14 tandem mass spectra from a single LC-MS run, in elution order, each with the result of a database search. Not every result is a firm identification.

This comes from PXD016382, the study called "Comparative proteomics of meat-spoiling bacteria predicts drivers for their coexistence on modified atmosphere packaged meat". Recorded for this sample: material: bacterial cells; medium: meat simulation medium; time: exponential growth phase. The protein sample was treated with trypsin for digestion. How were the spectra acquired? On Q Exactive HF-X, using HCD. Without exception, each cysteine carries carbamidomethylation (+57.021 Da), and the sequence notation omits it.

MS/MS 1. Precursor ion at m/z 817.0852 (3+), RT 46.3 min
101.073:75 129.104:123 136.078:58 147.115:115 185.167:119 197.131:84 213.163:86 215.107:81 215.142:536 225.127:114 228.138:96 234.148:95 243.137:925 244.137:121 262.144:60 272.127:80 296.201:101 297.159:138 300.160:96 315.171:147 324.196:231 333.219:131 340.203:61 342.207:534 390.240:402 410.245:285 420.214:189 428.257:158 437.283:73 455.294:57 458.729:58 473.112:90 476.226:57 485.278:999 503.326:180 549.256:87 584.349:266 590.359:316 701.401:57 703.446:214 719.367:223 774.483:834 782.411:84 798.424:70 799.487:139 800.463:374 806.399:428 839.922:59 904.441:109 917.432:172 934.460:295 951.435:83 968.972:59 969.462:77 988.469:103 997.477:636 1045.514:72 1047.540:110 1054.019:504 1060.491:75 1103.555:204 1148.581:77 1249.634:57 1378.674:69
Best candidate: ELVLGEEDGKETTIQSGLESADK selected as M+1
Certainty: 99%
Modified residues: none | Chemical formula: C102H170N26O43 | From protein: Transporter (RAK27_06605, A0AAW9JUR0) | Observed mass: 2448.234 Da (M+1 peak) | Residues whose order the peaks leave open: E1-L2, G9-E11, G17-L18, S20-A21
Labelled peaks: [(101.07, "Imm-Q"), (129.10, "y1-H2O"), (147.12, "y1"), (185.17, "internal LV-CO"), (213.16, "internal LV"), (215.14, "a2"), (225.13, "b2-H2O"), (243.14, "b2"), (262.14, "y2"), (300.16, "internal LGE"), (315.17, "y3-H2O"), (324.20, "b3-H2O"), (342.21, "b3"), (420.21, "y4"), (437.28, "b4-H2O"), (455.29, "b4"), (458.73, "y9-H2O^2"), (549.26, "y5"), (719.37, "y7"), (782.41, "y15^2"), (806.40, "y8"), (839.92, "y16^2"), (904.44, "y17^2"), (917.43, "y9-NH3"), (934.46, "y9"), (968.97, "y18^2"), (988.47, "y19-H2O^2"), (997.48, "y19^2"), (1045.51, "y20-NH3^2"), (1047.54, "y10"), (1054.02, "y20^2"), (1103.56, "y21^2"), (1249.63, "y12")]

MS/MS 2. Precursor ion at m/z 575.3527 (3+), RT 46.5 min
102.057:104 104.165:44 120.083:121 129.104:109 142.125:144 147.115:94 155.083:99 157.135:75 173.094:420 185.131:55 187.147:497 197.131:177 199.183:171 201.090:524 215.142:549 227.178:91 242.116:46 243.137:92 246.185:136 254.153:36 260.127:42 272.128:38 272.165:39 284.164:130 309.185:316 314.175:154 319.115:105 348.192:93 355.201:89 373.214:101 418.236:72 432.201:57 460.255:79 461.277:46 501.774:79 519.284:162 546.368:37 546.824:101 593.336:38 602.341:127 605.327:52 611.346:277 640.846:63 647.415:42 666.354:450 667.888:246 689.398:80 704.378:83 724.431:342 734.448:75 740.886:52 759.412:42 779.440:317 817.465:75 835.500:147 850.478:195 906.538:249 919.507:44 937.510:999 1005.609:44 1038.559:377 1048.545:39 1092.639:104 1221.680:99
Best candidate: unassigned
Observed mass: 1723.036 Da

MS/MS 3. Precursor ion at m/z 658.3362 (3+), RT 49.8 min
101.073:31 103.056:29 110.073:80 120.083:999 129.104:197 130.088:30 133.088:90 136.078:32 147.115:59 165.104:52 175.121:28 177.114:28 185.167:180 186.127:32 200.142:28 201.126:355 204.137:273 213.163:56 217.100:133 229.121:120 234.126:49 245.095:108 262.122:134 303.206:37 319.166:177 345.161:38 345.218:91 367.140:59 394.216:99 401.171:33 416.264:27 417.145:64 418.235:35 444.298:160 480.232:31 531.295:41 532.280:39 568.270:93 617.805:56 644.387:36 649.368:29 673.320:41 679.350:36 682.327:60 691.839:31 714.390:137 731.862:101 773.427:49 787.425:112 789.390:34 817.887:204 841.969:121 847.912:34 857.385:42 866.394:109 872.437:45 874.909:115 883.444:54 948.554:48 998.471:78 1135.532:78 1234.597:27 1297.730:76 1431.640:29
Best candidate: DLFTLHQDTNPNCIVGK selected as M+1
Certainty: 90%
Modified residues: only the fixed ones | Chemical formula: C85H134N24O28S | From protein: Rrf2 family transcriptional regulator (RAK27_11665, A0AAW9JRF2) | Observed mass: 1971.987 Da (M+1 peak) | Residues whose order the peaks leave open: D1-L2, F3-L5, H6-N10, P11-I14
Labelled peaks: [(101.07, "Imm-Q"), (110.07, "Imm-H"), (120.08, "Imm-F"), (129.10, "y1-H2O"), (130.09, "y1-NH3"), (147.12, "y1"), (186.13, "y2-H2O"), (201.13, "a2"), (204.14, "y2"), (229.12, "b2"), (303.21, "y3"), (394.22, "y7^2"), (691.84, "y12^2"), (787.43, "y7"), (872.44, "y15^2")]

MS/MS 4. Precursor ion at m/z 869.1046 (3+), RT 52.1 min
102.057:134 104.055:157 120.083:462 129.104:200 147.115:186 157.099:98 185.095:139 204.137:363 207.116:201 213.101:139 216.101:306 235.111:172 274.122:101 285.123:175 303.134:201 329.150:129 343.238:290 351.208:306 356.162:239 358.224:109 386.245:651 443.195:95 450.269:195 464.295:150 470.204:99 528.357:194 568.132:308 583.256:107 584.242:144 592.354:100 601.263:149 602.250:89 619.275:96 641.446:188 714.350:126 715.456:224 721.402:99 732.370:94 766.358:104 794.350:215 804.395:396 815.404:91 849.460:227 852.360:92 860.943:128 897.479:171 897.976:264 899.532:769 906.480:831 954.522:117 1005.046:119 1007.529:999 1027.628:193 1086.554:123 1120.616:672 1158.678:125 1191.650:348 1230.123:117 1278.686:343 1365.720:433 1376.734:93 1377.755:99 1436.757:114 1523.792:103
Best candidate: FSGSGCTISTASASMMTDAVIGKPVK selected as M+2
Certainty: 90%
Modified residues: only the fixed ones | Chemical formula: C109H183N29O38S3 | From protein: SUF system NifU family Fe-S cluster assembly protein (RAK27_00390, A0AAW9JY24) | Observed mass: 2604.292 Da (M+2 peak) | Residues whose order the peaks leave open: F1-S2, G3-I8, S9-M15, T17-V20, G22-K23, P24-V25
Labelled peaks: [(104.06, "Imm-M"), (120.08, "Imm-F"), (129.10, "y1-H2O"), (147.12, "y1"), (207.12, "a2"), (235.11, "b2"), (274.12, "b3-H2O"), (343.24, "y3"), (528.36, "y5"), (641.45, "y6"), (897.48, "y18^2"), (897.98, "y18^2 isotope"), (1027.63, "y10"), (1158.68, "y11")]

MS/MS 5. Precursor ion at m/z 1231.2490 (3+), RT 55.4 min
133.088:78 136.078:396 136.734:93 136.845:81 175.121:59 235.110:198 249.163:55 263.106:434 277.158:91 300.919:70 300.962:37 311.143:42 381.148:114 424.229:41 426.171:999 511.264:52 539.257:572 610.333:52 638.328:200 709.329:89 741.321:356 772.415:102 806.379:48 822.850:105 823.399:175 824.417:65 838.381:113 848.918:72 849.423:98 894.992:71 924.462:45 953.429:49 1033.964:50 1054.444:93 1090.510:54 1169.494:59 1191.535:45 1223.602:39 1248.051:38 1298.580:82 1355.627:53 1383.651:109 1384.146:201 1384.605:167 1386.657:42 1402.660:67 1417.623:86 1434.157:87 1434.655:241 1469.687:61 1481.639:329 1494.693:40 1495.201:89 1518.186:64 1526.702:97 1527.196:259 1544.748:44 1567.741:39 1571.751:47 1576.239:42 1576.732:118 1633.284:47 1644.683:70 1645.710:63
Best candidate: DFYLVNATGLTNSDLHGNIYPGSADTDENTM[+15.9949]TAR selected as M+2
Certainty: 70%
Lower-ranked matches: DFYLVNATGLTNSDLHGN[+0.9840]IYPGSADTDENTM[+15.9949]TAR selected as M+1, probability 15%
Deamidation and a 13C precursor both add about 1 Da.
From protein: serine-type D-Ala-D-Ala carboxypeptidase (RAK27_15080, A0AAW9K5Y1) | Observed mass: 3690.725 Da (M+2 peak)
Labelled peaks (first sequence): [(136.08, "Imm-Y"), (175.12, "y1"), (235.11, "a2"), (249.16, "internal YL-CO"), (263.11, "b2"), (277.16, "internal YL"), (311.14, "internal FY"), (424.23, "internal FYL"), (426.17, "b3"), (511.26, "a4"), (539.26, "b4"), (610.33, "a5"), (638.33, "b5"), (709.33, "y6"), (741.32, "y14^2"), (806.38, "b7-NH3"), (822.85, "y15^2"), (823.40, "b7"), (838.38, "y7"), (924.46, "b8"), (1054.44, "y9"), (1169.49, "y10"), (1248.05, "y23^2"), (1298.58, "y24^2"), (1383.65, "y26^2"), (1384.15, "y26^2 isotope"), (1384.61, "y13"), (1434.16, "y27^2"), (1434.66, "y27^2 isotope"), (1469.69, "y28^2"), (1481.64, "y14"), (1494.69, "b14-NH3"), (1518.19, "y29-NH3^2"), (1526.70, "y29^2"), (1527.20, "y29^2 isotope"), (1567.74, "y30-NH3^2"), (1576.24, "y30^2"), (1576.73, "y30^2 isotope"), (1644.68, "y15")]

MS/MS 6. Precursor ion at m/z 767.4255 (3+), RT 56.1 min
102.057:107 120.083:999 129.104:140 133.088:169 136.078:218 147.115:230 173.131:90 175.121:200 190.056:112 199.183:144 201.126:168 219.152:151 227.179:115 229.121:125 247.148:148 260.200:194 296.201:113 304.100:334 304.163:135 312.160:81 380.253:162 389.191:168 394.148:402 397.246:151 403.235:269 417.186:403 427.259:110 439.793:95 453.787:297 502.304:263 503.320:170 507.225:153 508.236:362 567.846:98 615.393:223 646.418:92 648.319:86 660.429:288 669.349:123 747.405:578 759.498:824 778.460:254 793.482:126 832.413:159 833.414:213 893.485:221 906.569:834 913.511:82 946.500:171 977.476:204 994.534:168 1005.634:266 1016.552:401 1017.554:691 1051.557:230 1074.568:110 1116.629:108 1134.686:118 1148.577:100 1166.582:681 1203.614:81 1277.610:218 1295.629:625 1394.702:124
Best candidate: IPRPPVVFVEN[+0.9840]GTDYLVVER
Certainty: 99%
Modified residues: deamidation on N11 | Chemical formula: C106H166N26O31 | From protein: Diaminopimelate decarboxylase (lysA, A0AAW9KA19) | Observed mass: 2299.255 Da | Residues whose order the peaks leave open: I1-V6
Labelled peaks: [(102.06, "Imm-E"), (120.08, "Imm-F"), (136.08, "Imm-Y"), (175.12, "y1"), (201.13, "internal VE-CO"), (219.15, "internal VF-CO"), (229.12, "internal VE"), (247.15, "internal VF"), (296.20, "internal PVV"), (304.16, "y2"), (380.25, "b7^2"), (403.24, "y3"), (453.79, "b8^2"), (502.30, "y4"), (503.32, "b9^2"), (567.85, "b10^2"), (615.39, "y5"), (648.32, "y11^2"), (660.43, "b6"), (759.50, "b7"), (778.46, "y6"), (893.49, "y7"), (906.57, "b8"), (994.53, "y8"), (1005.63, "b9"), (1051.56, "y9"), (1134.69, "b10"), (1148.58, "y10-H2O"), (1166.58, "y10"), (1277.61, "y11-H2O"), (1295.63, "y11"), (1394.70, "y12")]

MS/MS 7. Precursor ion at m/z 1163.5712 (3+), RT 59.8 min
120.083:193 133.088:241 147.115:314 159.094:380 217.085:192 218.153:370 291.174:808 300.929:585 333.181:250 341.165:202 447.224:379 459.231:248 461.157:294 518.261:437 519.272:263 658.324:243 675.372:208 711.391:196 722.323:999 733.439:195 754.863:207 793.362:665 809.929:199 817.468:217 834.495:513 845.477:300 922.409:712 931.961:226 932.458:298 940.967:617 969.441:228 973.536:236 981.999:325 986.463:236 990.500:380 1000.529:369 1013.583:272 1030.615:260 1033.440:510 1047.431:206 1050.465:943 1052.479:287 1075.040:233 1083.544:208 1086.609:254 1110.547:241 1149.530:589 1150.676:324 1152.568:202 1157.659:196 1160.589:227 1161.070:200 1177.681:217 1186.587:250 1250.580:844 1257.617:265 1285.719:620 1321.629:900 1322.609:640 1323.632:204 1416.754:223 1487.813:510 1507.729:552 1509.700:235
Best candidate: QLGIHIATPVFDGASEEDVWATVQEAGM[+15.9949]ANDAK selected as M+2
Certainty: 99%
Modified residues: oxidation on M28 | Chemical formula: C151H232N40O53S | From protein: DNA-directed RNA polymerase subunit beta (rpoB, A0AAW9JRT0) | Observed mass: 3487.692 Da (M+2 peak) | Residues whose order the peaks leave open: Q1-A7, P9-V10, D12-G13, A14-D18, G27-M28
Labelled peaks: [(120.08, "Imm-F"), (147.12, "y1"), (159.09, "Imm-W"), (217.09, "internal SE"), (218.15, "y2"), (333.18, "y3"), (447.22, "y4"), (459.23, "internal PVFD"), (461.16, "internal SEED"), (518.26, "y5"), (658.32, "y7-CH4SO"), (675.37, "b13^2"), (722.32, "y7"), (733.44, "b7"), (793.36, "y8"), (809.93, "b16-H2O^2"), (817.47, "b8-NH3"), (834.50, "b8"), (922.41, "y9"), (931.96, "b18-H2O^2"), (932.46, "b18-NH3^2"), (940.97, "b18^2"), (982.00, "b19-NH3^2"), (986.46, "y10-CH4SO"), (990.50, "b19^2"), (1013.58, "b10-NH3"), (1030.62, "b10"), (1033.44, "y10-NH3"), (1050.47, "y10"), (1075.04, "b20-NH3^2"), (1083.54, "b20^2"), (1110.55, "b21-NH3^2"), (1149.53, "y11"), (1160.59, "b22-H2O^2"), (1161.07, "b22-NH3^2"), (1177.68, "b11"), (1186.59, "y12-CH4SO"), (1250.58, "y12"), (1257.62, "y13-CH4SO"), (1321.63, "y13")]

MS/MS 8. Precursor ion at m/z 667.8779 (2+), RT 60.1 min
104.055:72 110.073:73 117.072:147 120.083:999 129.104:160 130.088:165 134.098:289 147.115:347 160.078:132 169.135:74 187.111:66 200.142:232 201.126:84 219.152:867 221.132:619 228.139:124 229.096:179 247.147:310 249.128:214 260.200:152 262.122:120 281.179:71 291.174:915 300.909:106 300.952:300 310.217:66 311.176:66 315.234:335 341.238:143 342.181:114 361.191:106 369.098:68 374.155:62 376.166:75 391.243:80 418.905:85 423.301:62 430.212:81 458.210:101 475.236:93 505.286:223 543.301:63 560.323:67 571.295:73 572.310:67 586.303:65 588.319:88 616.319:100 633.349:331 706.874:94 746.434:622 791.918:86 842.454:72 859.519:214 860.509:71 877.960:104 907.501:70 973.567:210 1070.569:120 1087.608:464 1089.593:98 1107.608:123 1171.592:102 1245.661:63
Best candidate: VFNNLLQNMLK selected as M+1
Certainty: 99%
Modified residues: none | Chemical formula: C60H100N16O16S | From protein: histidine kinase (RAK27_04970, A0AAW9JQX7) | Observed mass: 1333.741 Da (M+1 peak) | Residues whose order the peaks leave open: V1-F2
Labelled peaks: [(104.06, "Imm-M"), (120.08, "Imm-F"), (129.10, "y1-H2O"), (130.09, "y1-NH3"), (147.12, "y1"), (200.14, "internal NL-CO"), (219.15, "a2"), (228.14, "internal NL"), (229.10, "internal NN"), (247.15, "b2"), (260.20, "y2"), (262.12, "internal FN"), (342.18, "internal NNL"), (361.19, "b3"), (374.16, "internal QNM"), (376.17, "internal FNN"), (391.24, "y3"), (458.21, "b4-NH3"), (475.24, "b4"), (505.29, "y4"), (560.32, "a5"), (571.30, "b5-NH3"), (588.32, "b5"), (616.32, "y5-NH3"), (633.35, "y5"), (746.43, "y6"), (859.52, "y7"), (973.57, "y8"), (1070.57, "y9-NH3"), (1087.61, "y9")]

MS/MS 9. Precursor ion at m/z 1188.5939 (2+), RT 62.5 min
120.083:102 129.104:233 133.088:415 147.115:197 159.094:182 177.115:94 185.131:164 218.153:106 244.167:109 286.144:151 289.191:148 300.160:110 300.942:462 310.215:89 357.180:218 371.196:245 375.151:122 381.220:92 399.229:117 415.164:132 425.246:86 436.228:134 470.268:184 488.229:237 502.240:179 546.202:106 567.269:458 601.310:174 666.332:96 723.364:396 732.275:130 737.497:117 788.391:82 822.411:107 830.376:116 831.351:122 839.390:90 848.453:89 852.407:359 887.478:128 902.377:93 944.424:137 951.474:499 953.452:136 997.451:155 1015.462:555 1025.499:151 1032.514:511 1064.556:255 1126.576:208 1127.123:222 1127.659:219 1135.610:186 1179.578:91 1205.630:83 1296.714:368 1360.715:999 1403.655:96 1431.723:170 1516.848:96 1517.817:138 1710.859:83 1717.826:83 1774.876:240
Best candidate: IAVDAMGGDNAPQAIVEGVMM[+15.9949]AAK selected as M+1
Certainty: 98%
Modified residues: oxidation on M21 | Chemical formula: C99H167N27O34S3 | From protein: Phosphate acyltransferase (plsX, A0AAW9K0L1) | Observed mass: 2375.173 Da (M+1 peak) | Residues whose order the peaks leave open: I1-A2, V3-D4, G7-D9, P12-Q13
Labelled peaks: [(129.10, "y1-H2O"), (147.12, "y1"), (185.13, "b2"), (218.15, "y2"), (286.14, "internal AVD"), (289.19, "y3"), (357.18, "internal AVDA"), (381.22, "b4-H2O"), (399.23, "b4"), (436.23, "y4"), (470.27, "b5"), (567.27, "y5"), (601.31, "b6"), (666.33, "y6"), (723.36, "y7"), (822.41, "y16-NH3^2"), (830.38, "b9"), (852.41, "y8"), (887.48, "y9-CH4SO"), (944.42, "b10"), (951.47, "y9"), (953.45, "y19^2"), (997.45, "b11-H2O"), (1015.46, "b11"), (1064.56, "y10"), (1135.61, "y11"), (1179.58, "precursor-NH3^2"), (1296.71, "y13-CH4SO"), (1360.72, "y13"), (1710.86, "y18-CH4SO"), (1774.88, "y18")]

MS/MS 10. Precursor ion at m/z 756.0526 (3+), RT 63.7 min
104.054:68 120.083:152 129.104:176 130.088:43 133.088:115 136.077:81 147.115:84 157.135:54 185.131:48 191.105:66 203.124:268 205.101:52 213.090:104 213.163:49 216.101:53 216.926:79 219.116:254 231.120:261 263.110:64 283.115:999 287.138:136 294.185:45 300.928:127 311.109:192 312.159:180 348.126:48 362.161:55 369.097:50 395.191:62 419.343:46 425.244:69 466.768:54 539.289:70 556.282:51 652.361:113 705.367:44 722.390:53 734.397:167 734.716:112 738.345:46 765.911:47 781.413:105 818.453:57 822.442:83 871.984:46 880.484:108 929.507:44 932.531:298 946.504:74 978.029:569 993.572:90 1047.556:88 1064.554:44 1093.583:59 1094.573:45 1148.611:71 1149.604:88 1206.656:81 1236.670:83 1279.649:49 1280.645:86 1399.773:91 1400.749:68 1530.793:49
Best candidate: M[+15.9949]YPDVLMYDKLVELTGSFK selected as M+1
Certainty: 99%
Modified residues: oxidation on M1 | Chemical formula: C104H161N21O31S2 | Observed mass: 2265.136 Da (M+1 peak) | Residues whose order the peaks leave open: M1-Y2, D9-K10, T15-S17
Labelled peaks: [(104.05, "Imm-M"), (120.08, "Imm-F"), (129.10, "y1-H2O"), (130.09, "y1-NH3"), (136.08, "Imm-Y"), (147.12, "y1"), (213.09, "internal PD"), (213.16, "internal VL"), (283.12, "a2"), (294.19, "y2"), (311.11, "b2"), (312.16, "internal PDV"), (425.24, "internal PDVL"), (539.29, "y5"), (556.28, "internal PDVLM"), (652.36, "y6"), (765.91, "y13^2"), (781.41, "y7"), (822.44, "y14^2"), (871.98, "y15^2"), (880.48, "y8"), (929.51, "y16^2"), (978.03, "y17^2"), (993.57, "y9"), (1236.67, "y11"), (1399.77, "y12"), (1530.79, "y13")]

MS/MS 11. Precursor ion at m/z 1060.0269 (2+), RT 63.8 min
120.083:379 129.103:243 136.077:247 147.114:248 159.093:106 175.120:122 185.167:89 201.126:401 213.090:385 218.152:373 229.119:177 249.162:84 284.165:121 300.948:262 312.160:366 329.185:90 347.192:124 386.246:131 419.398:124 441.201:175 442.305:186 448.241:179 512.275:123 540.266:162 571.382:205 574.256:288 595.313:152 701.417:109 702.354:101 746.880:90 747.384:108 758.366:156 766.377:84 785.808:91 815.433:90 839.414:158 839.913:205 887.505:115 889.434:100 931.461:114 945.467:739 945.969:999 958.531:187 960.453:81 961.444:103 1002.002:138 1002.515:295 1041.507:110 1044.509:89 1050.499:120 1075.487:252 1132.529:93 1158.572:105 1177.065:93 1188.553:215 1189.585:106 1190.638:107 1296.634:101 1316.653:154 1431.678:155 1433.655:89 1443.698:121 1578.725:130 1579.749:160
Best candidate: DLPDVFDKLDAMYFTEAK selected as M+1
Certainty: 99%
Modified residues: none | Chemical formula: C97H144N20O31S | From protein: Phosphate/phosphite/phosphonate ABC transporter substrate-binding protein (RAK27_02665, A0AAW9JMC6) | Observed mass: 2118.039 Da (M+1 peak) | Residues whose order the peaks leave open: P3-D4, A11-M12
Labelled peaks: [(120.08, "Imm-F"), (129.10, "y1-H2O"), (136.08, "Imm-Y"), (147.11, "y1"), (201.13, "a2"), (218.15, "y2"), (229.12, "b2"), (329.19, "y3-H2O"), (347.19, "y3"), (441.20, "b4"), (448.24, "y4"), (512.28, "a5"), (540.27, "b5"), (574.26, "internal PDVFD"), (595.31, "y5"), (758.37, "y6"), (839.41, "y14^2"), (839.91, "y14^2 isotope"), (945.47, "y16^2"), (945.97, "y16^2 isotope"), (960.45, "y8"), (1002.00, "y17^2"), (1050.50, "precursor-H2O^2"), (1075.49, "y9"), (1158.57, "b10"), (1188.55, "y10"), (1316.65, "y11"), (1431.68, "y12"), (1578.73, "y13")]

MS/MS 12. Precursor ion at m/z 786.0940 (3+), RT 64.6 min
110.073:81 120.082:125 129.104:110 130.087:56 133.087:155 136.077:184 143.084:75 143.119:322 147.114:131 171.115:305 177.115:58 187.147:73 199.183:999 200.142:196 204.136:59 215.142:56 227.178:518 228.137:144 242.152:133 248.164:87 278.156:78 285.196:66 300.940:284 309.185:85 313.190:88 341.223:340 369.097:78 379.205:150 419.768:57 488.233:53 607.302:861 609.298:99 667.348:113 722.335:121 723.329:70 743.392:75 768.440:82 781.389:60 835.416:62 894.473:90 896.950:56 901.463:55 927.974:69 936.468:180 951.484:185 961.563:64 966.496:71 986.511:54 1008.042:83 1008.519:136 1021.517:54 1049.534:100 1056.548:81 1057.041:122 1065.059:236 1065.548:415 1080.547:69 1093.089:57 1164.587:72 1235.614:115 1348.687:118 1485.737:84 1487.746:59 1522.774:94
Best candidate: LLNLTDSIHLADLTIDPMTMK selected as M+1
Certainty: 99%
Modified residues: none | Chemical formula: C103H175N25O33S2 | From protein: Response regulator transcription factor (RAK27_11045, A0AAW9K388) | Observed mass: 2355.260 Da (M+1 peak) | Residues whose order the peaks leave open: T5-I8, D12-L13, P17-M18
Labelled peaks: [(110.07, "Imm-H"), (129.10, "y1-H2O"), (130.09, "y1-NH3"), (147.11, "y1"), (187.15, "internal LT-CO"), (199.18, "a2"), (200.14, "internal LN-CO"), (215.14, "internal LT"), (227.18, "b2"), (228.14, "internal LN"), (278.16, "y2"), (341.22, "b3"), (379.21, "y3"), (607.30, "y5"), (609.30, "y11-H2O^2"), (722.34, "y6"), (743.39, "y13^2"), (835.42, "y7"), (936.47, "y8"), (951.48, "y17^2"), (1056.55, "y19-NH3^2"), (1057.04, "y19-NH3^2 isotope"), (1065.06, "y19^2"), (1164.59, "y10"), (1235.61, "y11"), (1348.69, "y12")]

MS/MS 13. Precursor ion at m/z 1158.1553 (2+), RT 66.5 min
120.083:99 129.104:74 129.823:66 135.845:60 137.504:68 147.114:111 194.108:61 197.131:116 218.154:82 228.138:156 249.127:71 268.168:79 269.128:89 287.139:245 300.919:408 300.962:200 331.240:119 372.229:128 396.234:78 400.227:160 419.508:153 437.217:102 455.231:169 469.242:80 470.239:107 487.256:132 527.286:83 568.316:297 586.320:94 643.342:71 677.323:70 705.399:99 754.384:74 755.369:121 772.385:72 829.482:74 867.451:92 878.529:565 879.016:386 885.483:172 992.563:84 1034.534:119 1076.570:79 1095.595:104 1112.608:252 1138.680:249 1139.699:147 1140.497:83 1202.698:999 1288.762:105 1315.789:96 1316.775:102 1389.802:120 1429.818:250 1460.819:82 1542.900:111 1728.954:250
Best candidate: ATNLSVGELNLPITSVM[+15.9949]NLLAK selected as M+1
Certainty: 99%
Modified residues: oxidation on M17 | Chemical formula: C101H176N26O33S | From protein: YpmS family protein (RAK27_17815, A0AAW9K750) | Observed mass: 2314.296 Da (M+1 peak) | Residues whose order the peaks leave open: A1-N3, P12-I13, T14-V16, M17-L19
Labelled peaks: [(129.10, "y1-H2O"), (147.11, "y1"), (218.15, "y2"), (228.14, "internal NL"), (269.13, "b3-H2O"), (287.14, "b3"), (331.24, "y3"), (372.23, "a4"), (400.23, "b4"), (469.24, "b5-H2O"), (487.26, "b5"), (568.32, "b6-H2O"), (586.32, "b6"), (643.34, "b7"), (705.40, "y6"), (754.38, "b8-H2O"), (755.37, "b8-NH3"), (772.39, "b8"), (867.45, "b9-H2O"), (885.48, "b9"), (992.56, "y9"), (1095.60, "b11-NH3"), (1112.61, "b11"), (1202.70, "y11"), (1315.79, "y12"), (1429.82, "y13"), (1542.90, "y14"), (1728.95, "y16")]

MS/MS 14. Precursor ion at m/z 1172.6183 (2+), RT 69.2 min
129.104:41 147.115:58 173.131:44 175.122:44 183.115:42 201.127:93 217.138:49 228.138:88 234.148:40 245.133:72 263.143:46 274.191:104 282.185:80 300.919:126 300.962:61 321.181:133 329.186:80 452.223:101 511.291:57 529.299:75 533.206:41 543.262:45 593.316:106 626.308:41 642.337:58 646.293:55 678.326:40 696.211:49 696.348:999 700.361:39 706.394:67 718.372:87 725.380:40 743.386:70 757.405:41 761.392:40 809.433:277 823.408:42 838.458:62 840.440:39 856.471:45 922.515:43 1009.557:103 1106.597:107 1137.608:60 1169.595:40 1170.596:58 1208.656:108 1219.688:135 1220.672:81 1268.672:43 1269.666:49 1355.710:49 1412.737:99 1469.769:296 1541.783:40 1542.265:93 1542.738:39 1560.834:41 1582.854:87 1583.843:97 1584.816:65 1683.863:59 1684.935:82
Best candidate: VTVQTMTLGGFAQSILPFMSSK selected as M+1
Certainty: 99%
Modified residues: none | Chemical formula: C105H171N25O31S2 | From protein: TIGR00266 family protein (RAK27_00865, A0AAW9K1D8) | Observed mass: 2343.222 Da (M+1 peak) | Residues whose order the peaks leave open: V1-T2, V3-T5, P17-F18
Labelled peaks: [(129.10, "y1-H2O"), (147.12, "y1"), (173.13, "a2"), (183.12, "b2-H2O"), (201.13, "b2"), (217.14, "internal PF-CO"), (228.14, "internal VQ"), (234.15, "y2"), (245.13, "internal PF"), (282.19, "b3-H2O"), (321.18, "y3"), (329.19, "internal TVQ"), (452.22, "y4"), (511.29, "b5-H2O"), (529.30, "b5"), (642.34, "b6-H2O"), (678.33, "y6-H2O"), (696.35, "y6"), (743.39, "b7-H2O"), (761.39, "b7"), (809.43, "y7"), (856.47, "b8-H2O"), (922.52, "y8"), (1009.56, "y9"), (1137.61, "y10"), (1208.66, "y11"), (1355.71, "y12"), (1412.74, "y13"), (1469.77, "y14"), (1582.85, "y15"), (1683.86, "y16")]